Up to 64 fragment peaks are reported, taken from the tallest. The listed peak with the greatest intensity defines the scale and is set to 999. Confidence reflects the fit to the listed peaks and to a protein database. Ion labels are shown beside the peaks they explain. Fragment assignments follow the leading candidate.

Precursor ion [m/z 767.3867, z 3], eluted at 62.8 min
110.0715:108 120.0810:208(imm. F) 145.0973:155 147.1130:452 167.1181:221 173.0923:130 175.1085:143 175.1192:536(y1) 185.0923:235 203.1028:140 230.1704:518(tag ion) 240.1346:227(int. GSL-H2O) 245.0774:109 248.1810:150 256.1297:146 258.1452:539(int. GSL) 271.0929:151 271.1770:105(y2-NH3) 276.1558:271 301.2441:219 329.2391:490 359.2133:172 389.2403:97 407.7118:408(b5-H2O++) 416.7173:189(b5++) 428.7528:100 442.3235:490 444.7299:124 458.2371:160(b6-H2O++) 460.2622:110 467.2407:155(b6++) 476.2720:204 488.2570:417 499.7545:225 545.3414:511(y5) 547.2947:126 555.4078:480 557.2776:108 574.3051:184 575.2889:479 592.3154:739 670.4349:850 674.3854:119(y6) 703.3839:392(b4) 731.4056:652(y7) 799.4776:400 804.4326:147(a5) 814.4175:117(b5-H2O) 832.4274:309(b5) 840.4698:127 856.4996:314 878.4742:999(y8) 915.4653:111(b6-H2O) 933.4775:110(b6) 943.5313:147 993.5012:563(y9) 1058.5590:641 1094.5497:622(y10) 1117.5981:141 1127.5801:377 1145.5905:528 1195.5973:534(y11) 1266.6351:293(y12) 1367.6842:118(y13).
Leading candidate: EESK(+229.16)ETTATTDFGEGSLLR
Confidence: confident, 99%
Calculated monoisotopic mass: 2299.1382 Da
Backbone bonds with an ion: 12 of 18
Protein: Heat shock protein 75 kDa, mitochondrial (Trap1, A1Z6L9)
Precursor neutral mass: 2299.138 Da

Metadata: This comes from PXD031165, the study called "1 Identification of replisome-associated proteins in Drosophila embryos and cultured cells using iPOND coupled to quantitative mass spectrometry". Taxon: Drosophila melanogaster. Sample conditions: extract: iPOND streptavidin pull-down of EdU-labelled nascent chromatin; multiplexed conditions: EdU pulse and thymidine chase replicates. The protein sample was treated with trypsin for digestion. Ion dissociation was performed by HCD.